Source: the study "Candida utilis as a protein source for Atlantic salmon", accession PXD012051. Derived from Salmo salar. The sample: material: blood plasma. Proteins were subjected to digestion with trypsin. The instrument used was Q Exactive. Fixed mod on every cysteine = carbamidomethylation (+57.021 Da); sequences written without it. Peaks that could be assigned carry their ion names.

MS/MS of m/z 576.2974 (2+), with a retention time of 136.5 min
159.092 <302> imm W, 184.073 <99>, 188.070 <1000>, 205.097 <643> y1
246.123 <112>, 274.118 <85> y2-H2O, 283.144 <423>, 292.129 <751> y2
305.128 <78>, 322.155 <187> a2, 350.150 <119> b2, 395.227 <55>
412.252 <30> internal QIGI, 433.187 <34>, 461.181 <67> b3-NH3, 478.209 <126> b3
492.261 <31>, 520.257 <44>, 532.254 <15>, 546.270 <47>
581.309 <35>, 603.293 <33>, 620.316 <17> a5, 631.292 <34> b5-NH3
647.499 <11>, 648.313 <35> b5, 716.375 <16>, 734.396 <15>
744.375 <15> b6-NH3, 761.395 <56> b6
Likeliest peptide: WYQIGIVSW
Confidence: almost certain
Theoretical neutral mass: 1150.5811 Da
Error: -0.8 ppm
Backbone bonds with an ion: 6 of 8
Neutral mass: 1150.580 Da